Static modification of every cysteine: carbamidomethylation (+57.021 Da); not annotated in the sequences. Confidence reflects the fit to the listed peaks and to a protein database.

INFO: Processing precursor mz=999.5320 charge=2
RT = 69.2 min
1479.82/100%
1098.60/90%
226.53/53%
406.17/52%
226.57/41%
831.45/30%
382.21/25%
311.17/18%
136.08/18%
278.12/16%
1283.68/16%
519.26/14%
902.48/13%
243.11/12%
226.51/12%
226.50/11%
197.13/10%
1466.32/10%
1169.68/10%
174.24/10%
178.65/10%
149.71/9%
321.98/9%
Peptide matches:
  YNQLPVNAPVAPVANFQR (confidence 0.90)
Modifications: none
Molecular formula: C91H140N26O25
Calculated mass: 1997.0483 Da
Mass error: +0.6 ppm
Intensity explained: 71%
Protein match: Catalase (FOMPIDRAFT_1147363, S8E811)
Location: 358-375
Cleavage: one end was not made by the enzyme
Fragment annotation:
m/z 831.45: y7
m/z 902.48: y8
m/z 1098.60: y10
m/z 1283.68: y12
m/z 1479.82: y14
m/z 278.12: b2
m/z 406.17: b3
m/z 519.26: b4
m/z 197.13: int. PV
m/z 243.11: int. NQ
m/z 311.17: int. PVN
m/z 382.21: int. PVNA
m/z 136.08: immonium Y

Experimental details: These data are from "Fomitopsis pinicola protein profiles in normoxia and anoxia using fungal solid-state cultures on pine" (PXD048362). The sample material stems from Fomitopsis pinicola. Peptides were generated by digestion with trypsin. MS instrument: Orbitrap Exploris 480.